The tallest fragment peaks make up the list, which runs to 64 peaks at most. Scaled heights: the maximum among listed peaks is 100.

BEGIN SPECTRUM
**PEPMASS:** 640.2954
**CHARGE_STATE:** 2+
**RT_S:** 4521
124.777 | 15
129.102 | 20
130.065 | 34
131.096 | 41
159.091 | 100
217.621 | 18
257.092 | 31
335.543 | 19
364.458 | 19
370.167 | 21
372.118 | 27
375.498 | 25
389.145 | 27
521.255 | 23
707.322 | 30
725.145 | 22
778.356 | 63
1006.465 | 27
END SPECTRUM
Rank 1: WSDIAGESETGK
How sure: highly likely
Could also be: none in contention
PTMs: none | Elemental formula: C54H82N14O22 | Monoisotopic mass: 1278.5728 Da | Precursor error: +2.7 ppm | Explained intensity: 52% | Bonds covered: 5 of 11 | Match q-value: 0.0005 | Protein match: CRAL-TRIO domain-containing protein (LOC112290784, A9TG24) | Residues: 88-99 | Organism: Physcomitrium patens | Precursor neutral mass: 1278.576 Da
What each peak is:
521.255: y5
707.322: y7
778.356: y8
1006.465: y10
389.145: b3
129.102: y1-H2O
159.091: immonium W

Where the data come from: Organism of origin: Physcomitrium patens. The sample: material: protonema; treatment: high light; time: 1 h; mixed genotypes: wild type background (plastid roGFP2 sensor line) and gr1 knockout. The protease used was trypsin. Mass spectrometer Q Exactive, fragmentation HCD.